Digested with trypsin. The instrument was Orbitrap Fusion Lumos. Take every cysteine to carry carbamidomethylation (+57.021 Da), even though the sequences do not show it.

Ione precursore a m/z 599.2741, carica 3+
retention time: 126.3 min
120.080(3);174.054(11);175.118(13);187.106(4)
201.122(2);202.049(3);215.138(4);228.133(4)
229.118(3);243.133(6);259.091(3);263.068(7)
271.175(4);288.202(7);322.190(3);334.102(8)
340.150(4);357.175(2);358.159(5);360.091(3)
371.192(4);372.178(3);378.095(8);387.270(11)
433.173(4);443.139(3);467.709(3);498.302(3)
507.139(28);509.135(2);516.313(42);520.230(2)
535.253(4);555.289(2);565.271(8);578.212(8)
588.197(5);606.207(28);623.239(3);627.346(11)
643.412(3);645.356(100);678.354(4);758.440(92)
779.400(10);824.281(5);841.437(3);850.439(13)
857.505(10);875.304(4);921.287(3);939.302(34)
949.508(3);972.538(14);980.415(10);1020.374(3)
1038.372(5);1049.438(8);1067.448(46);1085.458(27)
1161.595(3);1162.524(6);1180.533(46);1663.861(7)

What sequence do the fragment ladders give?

The precursor m/z of 599.2741 at charge 3+ translates to a neutral mass of 1794.800 Da.

y series | from C-terminus | start H2O + H+ (19.018):
y1 175.118: +156.100 = R
y2 288.202: +113.084 = L/I
y3 387.270: +99.068 = V
y4 516.313: +129.043 = E
y5 645.356: +129.043 = E
y6 758.440: +113.084 = L/I
y7 857.505: +99.065 = V
y8 972.538: +115.033 = D
Mass difference, last y ion to MH+: 823.27 = an unread stretch

Start at 1.007 (a proton) and follow the b series from the N-terminus:
b2 263.068: +262.061 = possibly D + M(+15.99) (order not shown)
b3 378.095: +115.027 = D
b4 507.139: +129.044 = E
b5 606.207: +99.068 = V
b(n) 824.281: +218.074 = possibly A + M(+15.99), or M + S (order not shown)
b(n) 939.302: +115.021 = D
b(n) 1038.372: +99.070 = V

Partial sequence: [262.061]DEV[218.074]DVLEEVLR. Any L could be I.

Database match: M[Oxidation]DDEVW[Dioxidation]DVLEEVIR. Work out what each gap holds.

The gap of 262.061 is M[Oxidation]D, calculated 262.062.
The gap of 218.074 is W[Dioxidation], calculated 218.069.
The whole peptide comes to 1794.798 Da, against 1794.800 measured.

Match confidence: 90%
Explained peaks: y1 at 175.118 | y2 at 288.202 | y3 at 387.270 | y4 at 516.313 | y5 at 645.356 | y6 at 758.440 | y7 at 857.505 | y8 at 972.538 | b2 at 263.068 | b3 at 378.095 | b4 at 507.139 | b5 at 606.207 | b6 at 824.281 | b7 at 939.302 | b8 at 1038.372 | y2-NH3 at 271.175 | y4-H2O at 498.302 | y5-H2O at 627.346 | b4-CH4SO at 443.139 | b5-H2O at 588.197 | b7-CH4SO at 875.304 | b7-H2O at 921.287 | a5 at 578.212 | int(EV-CO) at 201.122 | int(LE-CO) at 215.138 | int(EV) at 229.118 | int(LE) at 243.133 | int(EE) at 259.091 | int(W[Dioxidation]D) at 334.102 | int(EEV-H2O) at 340.150 | int(EEV) at 358.159 | int(LEE) at 372.178 | int(VW[Dioxidation]D) at 433.173